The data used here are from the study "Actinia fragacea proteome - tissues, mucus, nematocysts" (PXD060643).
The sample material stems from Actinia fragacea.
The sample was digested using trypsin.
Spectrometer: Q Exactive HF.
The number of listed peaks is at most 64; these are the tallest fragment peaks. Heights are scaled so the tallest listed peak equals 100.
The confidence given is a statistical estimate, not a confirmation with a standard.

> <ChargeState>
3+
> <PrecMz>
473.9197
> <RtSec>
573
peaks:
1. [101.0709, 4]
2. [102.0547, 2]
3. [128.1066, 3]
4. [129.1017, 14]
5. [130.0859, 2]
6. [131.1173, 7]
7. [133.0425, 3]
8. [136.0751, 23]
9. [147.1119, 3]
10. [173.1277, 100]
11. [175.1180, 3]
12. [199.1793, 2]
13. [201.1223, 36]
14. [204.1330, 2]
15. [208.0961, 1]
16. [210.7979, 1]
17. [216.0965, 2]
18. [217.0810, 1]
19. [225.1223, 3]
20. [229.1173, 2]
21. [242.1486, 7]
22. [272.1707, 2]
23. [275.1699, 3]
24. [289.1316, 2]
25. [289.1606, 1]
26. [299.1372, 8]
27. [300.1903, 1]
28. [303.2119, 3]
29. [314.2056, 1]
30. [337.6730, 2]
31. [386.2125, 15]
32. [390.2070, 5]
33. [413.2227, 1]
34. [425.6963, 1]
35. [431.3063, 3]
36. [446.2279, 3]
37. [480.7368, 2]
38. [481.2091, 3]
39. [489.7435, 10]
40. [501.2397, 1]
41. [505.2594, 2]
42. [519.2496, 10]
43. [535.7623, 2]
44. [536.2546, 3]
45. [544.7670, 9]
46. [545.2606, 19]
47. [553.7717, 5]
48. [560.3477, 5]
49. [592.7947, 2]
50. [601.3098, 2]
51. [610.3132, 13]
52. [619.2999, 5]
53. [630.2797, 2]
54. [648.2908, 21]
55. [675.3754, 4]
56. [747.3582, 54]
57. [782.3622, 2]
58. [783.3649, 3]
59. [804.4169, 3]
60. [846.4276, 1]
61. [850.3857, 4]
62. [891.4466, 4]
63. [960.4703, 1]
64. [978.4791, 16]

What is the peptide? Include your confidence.
1. SLLQSSEDEKRK | almost certain

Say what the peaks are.
* 147.1119 = y1 +K
* 303.2119 = y2 +R
* 431.3063 = y3 +K
* 560.3477 = y4 +E
* 675.3754 = y5 +D
* 804.4169 = y6 +E
* 891.4466 = y7 +S
* 446.2279 = y7++
* 978.4791 = y8 +S
* 489.7435 = y8++
* 553.7717 = y9++ +Q
* 610.3132 = y10++ +L
* 201.1223 = b2 +SL
* 314.2056 = b3 +L
* 129.1017 = y1-H2O
* 130.0859 = y1-NH3
* 960.4703 = y8-H2O
* 480.7368 = y8-H2O++
* 544.7670 = y9-H2O++
* 545.2606 = y9-NH3++
* 601.3098 = y10-H2O++
* 173.1277 = a2
* 216.0965 = internal-QS
* 217.0810 = internal-SE
* 242.1486 = internal-LQ
* 101.0709 = imm. Q
* 102.0547 = imm. E

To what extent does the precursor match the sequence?
Error +0.5 ppm vs. calculated m/z 473.9195.